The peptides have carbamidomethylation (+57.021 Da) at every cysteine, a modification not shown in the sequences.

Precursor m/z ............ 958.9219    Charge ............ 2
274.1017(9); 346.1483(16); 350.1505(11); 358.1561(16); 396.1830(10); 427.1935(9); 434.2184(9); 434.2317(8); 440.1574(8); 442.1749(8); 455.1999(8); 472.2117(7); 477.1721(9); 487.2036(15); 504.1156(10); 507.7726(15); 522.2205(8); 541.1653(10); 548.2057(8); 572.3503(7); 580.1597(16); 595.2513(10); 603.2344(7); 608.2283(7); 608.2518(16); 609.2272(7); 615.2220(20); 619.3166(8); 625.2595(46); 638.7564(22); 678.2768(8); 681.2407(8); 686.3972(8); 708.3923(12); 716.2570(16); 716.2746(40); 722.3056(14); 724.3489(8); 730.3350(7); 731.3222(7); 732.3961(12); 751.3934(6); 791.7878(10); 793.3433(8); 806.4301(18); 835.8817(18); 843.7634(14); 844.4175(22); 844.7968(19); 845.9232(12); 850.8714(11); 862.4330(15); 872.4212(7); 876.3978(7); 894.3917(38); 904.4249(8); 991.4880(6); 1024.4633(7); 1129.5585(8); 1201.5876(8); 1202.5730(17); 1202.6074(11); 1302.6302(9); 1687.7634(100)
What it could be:
1. DNPQCTPPITAQCTDAK - probable, 90%
Mods: only the fixed ones
Formula: C77H125N23O30S2
Theoretical neutral mass: 1915.8404 Da
Error: -5.8 ppm
Matched intensity: 31%
Bond coverage: 7 of 16
Observed mass: 1915.829 Da
Order not shown by the fragments: D1-N2, P3-C5, P7-I9, Q12-C13, T14-K17
Labelled peaks:
y4+: 434.2184
b5+: 615.2220
b6+: 716.2746
y6+: 722.3056
y7+: 793.3433
y15-NH3++: 835.8817
y8-H2O+: 876.3978
y8+: 894.3917
y11+: 1201.5876
y12+: 1302.6302
y15+: 1687.7634

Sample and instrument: Sample details: extract: PBS wash with protease inhibitors. The sample was digested using trypsin. Which instrument? timsTOF Pro.